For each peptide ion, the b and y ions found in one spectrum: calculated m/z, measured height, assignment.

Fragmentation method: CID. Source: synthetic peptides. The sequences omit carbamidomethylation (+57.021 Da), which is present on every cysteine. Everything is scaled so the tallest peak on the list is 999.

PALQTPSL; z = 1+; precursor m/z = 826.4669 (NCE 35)
282.181;85 <b3>
316.187;158 <y3>
410.240;280 <b4>
417.234;134 <y4>
511.287;999 <b5>
545.293;73 <y5>
608.340;85 <b6>
658.377;61 <y6>
695.372;171 <b7>

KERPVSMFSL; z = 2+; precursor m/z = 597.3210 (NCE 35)
219.134;140 <y2>
258.145;20 <b2>
349.203;10 <b6²⁺>
366.202;80 <y3>
414.246;160 <b3>
414.723;40 <b7²⁺>
468.752;20 <y8²⁺>
488.258;549 <b8²⁺>
497.243;50 <y4>
511.299;30 <b4>
531.774;999 <b9²⁺>
533.273;60 <y9²⁺>
584.275;40 <y5>
610.367;140 <b5>
697.399;50 <b6>
780.396;80 <y7>
828.440;250 <b7>
936.497;100 <y8>
975.508;220 <b8>
1062.540;20 <b9>
1065.540;110 <y9>

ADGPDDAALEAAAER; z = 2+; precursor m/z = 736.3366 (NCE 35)
304.162;100 <y2>
375.199;310 <y3>
446.236;390 <y4>
456.173;100 <b5>
508.754;30 <y10²⁺>
517.273;669 <y5>
571.199;140 <b6>
614.794;350 <y12²⁺>
642.237;220 <b7>
643.305;899 <y13²⁺>
646.315;889 <y6>
700.818;60 <y14²⁺>
713.274;310 <b8>
759.400;899 <y7>
826.358;320 <b9>
830.437;999 <y8>
901.474;440 <y9>
955.400;230 <b10>
1016.501;220 <y10>
1026.438;170 <b11>
1097.475;200 <b12>
1131.528;40 <y11>
1168.512;70 <b13>
1228.580;20 <y12>
1285.602;20 <y13>
1297.554;70 <b14>

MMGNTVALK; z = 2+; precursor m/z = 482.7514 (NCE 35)
147.113;10 <y1>
260.197;20 <y2>
263.088;200 <b2>
320.110;20 <b3>
331.234;40 <y3>
417.231;30 <y8²⁺>
430.302;20 <y4>
434.153;20 <b4>
531.350;30 <y5>
634.269;10 <b6>
645.393;30 <y6>
702.414;999 <y7>
705.306;10 <b7>
818.390;20 <b8>
833.455;250 <y8>

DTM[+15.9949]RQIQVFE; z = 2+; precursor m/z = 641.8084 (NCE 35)
295.129;400 <y2>
381.184;10 <b6²⁺>
394.197;90 <y3>
445.213;30 <b7²⁺>
494.748;280 <b8²⁺>
520.218;50 <b4>
522.256;140 <y4>
533.771;10 <y8²⁺>
568.282;999 <b9²⁺>
584.295;60 <y9²⁺>
635.340;20 <y5>
761.361;210 <b6>
763.398;20 <y6>
889.420;250 <b7>
988.488;819 <b8>
1135.556;90 <b9>

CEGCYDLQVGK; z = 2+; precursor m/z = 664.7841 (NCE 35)
204.134;130 <y2>
272.676;30 <y5²⁺>
290.081;270 <b2>
303.203;210 <y3>
330.190;20 <y6²⁺>
347.102;140 <b3>
431.261;190 <y4>
491.737;20 <y8²⁺>
507.133;140 <b4>
520.247;20 <y9²⁺>
544.345;290 <y5>
584.769;20 <y10²⁺>
659.372;140 <y6>
785.223;150 <b6>
822.436;490 <y7>
898.307;80 <b7>
982.466;180 <y8>
1026.366;140 <b8>
1039.488;999 <y9>
1125.434;310 <b9>
1168.530;20 <y10>
1182.455;40 <b10>

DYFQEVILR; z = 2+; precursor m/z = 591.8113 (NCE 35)
175.119;70 <y1>
250.681;490 <y4²⁺>
279.098;380 <b2>
288.203;749 <y2>
379.232;30 <y6²⁺>
401.287;689 <y3>
426.166;300 <b3>
452.766;999 <y7²⁺>
500.355;470 <y4>
534.298;50 <y8²⁺>
554.225;200 <b4>
629.398;639 <y5>
683.267;310 <b5>
757.457;689 <y6>
782.336;509 <b6>
895.420;639 <b7>
904.525;979 <y7>
1008.504;320 <b8>